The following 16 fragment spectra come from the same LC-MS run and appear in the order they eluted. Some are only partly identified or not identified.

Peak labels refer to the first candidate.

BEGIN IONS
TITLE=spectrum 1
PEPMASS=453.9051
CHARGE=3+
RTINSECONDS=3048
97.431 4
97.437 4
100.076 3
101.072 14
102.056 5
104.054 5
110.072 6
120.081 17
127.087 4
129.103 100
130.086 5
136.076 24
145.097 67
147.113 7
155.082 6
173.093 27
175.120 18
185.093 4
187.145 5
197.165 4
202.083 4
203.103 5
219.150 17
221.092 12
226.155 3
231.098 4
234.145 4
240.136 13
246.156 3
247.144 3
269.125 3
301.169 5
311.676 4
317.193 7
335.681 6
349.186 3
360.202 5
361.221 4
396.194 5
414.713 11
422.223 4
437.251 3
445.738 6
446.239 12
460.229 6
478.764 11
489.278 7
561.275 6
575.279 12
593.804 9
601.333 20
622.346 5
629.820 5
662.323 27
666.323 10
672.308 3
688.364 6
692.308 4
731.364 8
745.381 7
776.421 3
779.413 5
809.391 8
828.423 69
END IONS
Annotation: no ion series assigned
Ranking: unknown

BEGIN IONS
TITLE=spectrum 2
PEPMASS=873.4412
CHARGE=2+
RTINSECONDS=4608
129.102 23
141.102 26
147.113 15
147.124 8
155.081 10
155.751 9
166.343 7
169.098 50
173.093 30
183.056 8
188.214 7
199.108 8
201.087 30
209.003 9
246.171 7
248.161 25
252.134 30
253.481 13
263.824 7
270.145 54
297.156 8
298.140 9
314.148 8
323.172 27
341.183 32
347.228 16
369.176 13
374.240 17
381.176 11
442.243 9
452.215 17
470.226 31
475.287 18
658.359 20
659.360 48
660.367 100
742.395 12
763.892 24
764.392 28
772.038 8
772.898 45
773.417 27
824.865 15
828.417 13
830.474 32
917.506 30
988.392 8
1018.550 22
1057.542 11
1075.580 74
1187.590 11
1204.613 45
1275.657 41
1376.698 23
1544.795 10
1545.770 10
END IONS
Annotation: no ion series assigned
Ranking: no peptide assigned

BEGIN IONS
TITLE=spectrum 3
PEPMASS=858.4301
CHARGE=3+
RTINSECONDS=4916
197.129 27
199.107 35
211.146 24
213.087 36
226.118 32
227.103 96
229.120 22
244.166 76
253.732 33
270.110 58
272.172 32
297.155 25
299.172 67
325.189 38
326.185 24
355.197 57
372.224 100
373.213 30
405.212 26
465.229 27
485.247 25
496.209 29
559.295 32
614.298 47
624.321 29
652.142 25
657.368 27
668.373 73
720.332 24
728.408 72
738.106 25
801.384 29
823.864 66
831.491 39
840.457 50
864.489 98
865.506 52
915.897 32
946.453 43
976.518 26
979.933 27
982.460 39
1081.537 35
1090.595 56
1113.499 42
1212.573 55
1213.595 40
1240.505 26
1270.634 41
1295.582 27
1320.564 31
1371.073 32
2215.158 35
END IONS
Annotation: no ion series assigned
Ranking: no confident match

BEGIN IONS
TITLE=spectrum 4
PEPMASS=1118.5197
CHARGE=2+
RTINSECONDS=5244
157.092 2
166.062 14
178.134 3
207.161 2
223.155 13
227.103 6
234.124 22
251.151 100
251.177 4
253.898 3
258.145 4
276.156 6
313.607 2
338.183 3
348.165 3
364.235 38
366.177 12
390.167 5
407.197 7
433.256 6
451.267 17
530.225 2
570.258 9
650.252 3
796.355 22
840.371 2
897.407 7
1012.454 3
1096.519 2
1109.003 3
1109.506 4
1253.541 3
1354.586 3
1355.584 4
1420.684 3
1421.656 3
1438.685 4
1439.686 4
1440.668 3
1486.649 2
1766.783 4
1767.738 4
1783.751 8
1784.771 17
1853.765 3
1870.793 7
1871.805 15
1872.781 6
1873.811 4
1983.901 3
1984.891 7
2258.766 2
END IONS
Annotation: no ion series assigned
Ranking: no confident match

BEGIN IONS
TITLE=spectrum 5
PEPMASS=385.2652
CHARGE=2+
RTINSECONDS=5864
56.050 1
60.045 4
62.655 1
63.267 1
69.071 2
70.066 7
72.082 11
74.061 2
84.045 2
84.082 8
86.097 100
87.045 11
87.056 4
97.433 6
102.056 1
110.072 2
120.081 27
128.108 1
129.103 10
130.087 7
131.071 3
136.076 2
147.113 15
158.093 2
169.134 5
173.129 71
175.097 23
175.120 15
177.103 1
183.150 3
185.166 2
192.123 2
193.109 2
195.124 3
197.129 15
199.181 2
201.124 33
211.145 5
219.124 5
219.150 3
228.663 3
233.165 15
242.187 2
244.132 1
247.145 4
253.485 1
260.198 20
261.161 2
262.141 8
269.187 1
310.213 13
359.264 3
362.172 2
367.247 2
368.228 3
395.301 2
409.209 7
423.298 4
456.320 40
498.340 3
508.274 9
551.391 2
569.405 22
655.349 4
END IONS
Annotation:
147.113: y1
260.198: y2
359.264: y3
456.320: y4
228.663: y4^2
569.405: y5
201.124: b2
129.103: y1-18
130.087: y1-17
242.187: y2-18
60.045: a1
173.129: a2
169.134: internal-PV-28
183.150: internal-IP-28
197.129: internal-PV
211.145: internal-IP
310.213: internal-IPV
423.298: internal-LIPV
70.066: Imm-P
72.082: Imm-V
84.082: Imm-K-17
86.097: Imm-L/I
Ranking:
1) SLIPVIK (fairly high)
Backbone bonds with an ion: 5 of 6
From protein: Bridge-like lipid transfer protein family member 1 (Bltp1, A2AAE1)

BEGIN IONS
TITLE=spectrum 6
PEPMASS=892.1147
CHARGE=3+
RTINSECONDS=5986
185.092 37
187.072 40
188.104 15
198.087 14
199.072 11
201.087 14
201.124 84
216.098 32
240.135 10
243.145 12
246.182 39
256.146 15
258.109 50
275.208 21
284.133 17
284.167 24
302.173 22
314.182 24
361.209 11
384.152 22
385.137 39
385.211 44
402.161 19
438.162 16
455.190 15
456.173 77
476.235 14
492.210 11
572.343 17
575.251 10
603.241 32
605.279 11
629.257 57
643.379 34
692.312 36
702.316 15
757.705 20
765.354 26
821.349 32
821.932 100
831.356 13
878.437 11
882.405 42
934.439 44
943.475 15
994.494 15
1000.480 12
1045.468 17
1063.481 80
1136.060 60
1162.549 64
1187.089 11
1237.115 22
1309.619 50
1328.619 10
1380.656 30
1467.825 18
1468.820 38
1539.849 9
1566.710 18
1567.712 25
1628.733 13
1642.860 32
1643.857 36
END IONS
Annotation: no ion series assigned
Ranking: no reliable match
Several fragments fit a peptide of similar m/z: QSGEAFVELESEDDVK/2 at m/z 891.41, with b2 216.098, y2 246.182, y3 361.209, b4 402.161, y4 476.235, y5 605.279, y6 692.312, y7 821.349, y8 934.439, y9 1063.481, y10 1162.549, y11 1309.619, y12 1380.656, y14 1566.710

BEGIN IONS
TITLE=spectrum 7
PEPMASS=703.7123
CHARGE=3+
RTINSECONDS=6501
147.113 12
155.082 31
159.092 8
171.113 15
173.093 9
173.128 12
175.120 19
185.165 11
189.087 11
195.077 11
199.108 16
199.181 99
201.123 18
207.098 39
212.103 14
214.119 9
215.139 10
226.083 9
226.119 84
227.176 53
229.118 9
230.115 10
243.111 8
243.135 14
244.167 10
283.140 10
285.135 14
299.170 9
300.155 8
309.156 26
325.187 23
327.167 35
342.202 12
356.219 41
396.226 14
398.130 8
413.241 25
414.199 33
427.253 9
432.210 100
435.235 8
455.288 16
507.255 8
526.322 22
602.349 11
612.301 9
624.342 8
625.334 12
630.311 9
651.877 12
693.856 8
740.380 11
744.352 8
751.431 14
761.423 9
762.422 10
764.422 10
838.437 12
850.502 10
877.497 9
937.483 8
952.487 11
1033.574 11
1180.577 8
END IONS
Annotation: no ion series assigned
Ranking: unknown

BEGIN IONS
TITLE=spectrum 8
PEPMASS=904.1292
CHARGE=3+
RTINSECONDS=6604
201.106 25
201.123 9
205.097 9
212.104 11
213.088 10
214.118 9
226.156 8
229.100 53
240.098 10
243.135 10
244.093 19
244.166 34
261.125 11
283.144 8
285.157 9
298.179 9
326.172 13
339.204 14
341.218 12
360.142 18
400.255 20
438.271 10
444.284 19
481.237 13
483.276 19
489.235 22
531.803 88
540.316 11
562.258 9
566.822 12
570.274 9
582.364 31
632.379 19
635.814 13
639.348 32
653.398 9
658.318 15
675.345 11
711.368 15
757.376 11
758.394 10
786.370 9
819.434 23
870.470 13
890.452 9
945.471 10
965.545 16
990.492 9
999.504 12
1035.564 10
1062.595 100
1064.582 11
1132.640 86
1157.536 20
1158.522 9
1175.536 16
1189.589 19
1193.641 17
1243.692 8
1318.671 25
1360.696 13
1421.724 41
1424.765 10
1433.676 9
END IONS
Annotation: no ion series assigned
Ranking: none found

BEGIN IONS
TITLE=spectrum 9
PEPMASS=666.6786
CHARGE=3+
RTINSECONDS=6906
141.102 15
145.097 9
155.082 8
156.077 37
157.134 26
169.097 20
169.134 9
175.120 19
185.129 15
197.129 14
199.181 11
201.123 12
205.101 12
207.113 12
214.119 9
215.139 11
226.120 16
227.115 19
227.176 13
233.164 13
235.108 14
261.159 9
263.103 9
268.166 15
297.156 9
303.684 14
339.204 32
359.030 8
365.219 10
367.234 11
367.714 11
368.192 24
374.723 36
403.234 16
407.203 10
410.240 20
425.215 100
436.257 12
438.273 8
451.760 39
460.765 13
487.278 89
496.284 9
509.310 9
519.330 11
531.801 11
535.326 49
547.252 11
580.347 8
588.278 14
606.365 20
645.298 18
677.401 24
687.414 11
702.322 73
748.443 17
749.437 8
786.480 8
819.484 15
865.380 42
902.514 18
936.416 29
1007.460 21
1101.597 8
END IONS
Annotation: no ion series assigned
Ranking: unassigned

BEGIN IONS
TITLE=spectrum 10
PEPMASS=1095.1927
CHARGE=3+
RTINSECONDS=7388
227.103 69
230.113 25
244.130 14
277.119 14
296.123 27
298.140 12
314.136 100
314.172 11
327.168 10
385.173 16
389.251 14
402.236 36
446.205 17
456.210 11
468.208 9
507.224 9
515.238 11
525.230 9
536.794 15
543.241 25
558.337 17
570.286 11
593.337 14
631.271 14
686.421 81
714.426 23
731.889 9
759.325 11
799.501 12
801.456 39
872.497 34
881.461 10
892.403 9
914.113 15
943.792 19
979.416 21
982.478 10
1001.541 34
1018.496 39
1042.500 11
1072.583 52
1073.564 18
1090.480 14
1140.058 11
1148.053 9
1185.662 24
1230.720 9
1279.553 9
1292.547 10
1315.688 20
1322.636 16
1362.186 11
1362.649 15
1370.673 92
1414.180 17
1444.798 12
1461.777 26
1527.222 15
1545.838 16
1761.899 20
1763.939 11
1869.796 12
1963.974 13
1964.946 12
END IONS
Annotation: no ion series assigned
Ranking: none found

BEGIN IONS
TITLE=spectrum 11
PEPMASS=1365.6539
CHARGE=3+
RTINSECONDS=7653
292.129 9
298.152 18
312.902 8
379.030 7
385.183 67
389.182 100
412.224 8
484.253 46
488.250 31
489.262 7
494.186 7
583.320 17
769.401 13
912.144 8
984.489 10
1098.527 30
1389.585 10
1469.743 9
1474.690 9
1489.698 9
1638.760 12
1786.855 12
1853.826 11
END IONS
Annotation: no ion series assigned
Ranking: unknown

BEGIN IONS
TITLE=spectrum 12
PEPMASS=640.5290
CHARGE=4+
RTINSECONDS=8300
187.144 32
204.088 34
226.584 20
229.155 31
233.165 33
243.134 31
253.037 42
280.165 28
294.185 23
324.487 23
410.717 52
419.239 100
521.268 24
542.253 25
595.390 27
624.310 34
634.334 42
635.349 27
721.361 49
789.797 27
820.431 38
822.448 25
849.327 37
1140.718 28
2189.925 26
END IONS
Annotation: no ion series assigned
Ranking: no peptide assigned

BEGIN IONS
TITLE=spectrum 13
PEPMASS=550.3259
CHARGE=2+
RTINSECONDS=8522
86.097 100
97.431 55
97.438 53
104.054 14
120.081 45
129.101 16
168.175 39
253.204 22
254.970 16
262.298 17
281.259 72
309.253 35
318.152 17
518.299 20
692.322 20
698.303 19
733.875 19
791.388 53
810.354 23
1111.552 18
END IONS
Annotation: no ion series assigned
Ranking: unidentified

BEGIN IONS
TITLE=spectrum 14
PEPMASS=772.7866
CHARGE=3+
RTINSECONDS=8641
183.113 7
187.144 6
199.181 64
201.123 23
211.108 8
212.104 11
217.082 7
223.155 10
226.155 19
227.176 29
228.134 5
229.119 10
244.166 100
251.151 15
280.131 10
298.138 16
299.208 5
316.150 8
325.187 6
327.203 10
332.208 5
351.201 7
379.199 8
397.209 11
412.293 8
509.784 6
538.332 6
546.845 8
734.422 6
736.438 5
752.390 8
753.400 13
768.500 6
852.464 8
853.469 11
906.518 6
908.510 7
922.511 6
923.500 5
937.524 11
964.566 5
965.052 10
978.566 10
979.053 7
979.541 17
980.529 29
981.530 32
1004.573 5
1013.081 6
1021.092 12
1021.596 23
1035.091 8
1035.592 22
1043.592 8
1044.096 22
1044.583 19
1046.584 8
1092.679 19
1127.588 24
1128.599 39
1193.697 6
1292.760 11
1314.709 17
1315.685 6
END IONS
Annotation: no ion series assigned
Ranking: not identified

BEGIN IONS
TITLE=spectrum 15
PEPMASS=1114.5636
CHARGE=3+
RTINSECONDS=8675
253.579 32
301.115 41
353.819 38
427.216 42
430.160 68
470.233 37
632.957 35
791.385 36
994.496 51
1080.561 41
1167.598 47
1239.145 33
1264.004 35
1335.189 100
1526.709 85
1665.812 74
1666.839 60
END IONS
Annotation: no ion series assigned
Ranking: none found

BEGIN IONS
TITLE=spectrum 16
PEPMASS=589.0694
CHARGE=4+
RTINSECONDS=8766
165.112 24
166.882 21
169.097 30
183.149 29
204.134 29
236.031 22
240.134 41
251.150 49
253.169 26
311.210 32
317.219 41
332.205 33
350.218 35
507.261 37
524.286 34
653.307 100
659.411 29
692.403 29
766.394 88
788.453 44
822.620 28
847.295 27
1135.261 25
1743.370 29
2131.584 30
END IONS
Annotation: no ion series assigned
Ranking: unidentified

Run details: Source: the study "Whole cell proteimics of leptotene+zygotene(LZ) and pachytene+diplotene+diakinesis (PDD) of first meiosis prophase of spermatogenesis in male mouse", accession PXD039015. The sample was obtained from Mus musculus. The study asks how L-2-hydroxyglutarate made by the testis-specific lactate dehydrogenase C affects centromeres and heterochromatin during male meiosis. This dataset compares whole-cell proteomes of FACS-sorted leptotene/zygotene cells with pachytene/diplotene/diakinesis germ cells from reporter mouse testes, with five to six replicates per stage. Proteins were cut into peptides with trypsin. Mass spectrometer Q Exactive Plus, fragmentation HCD.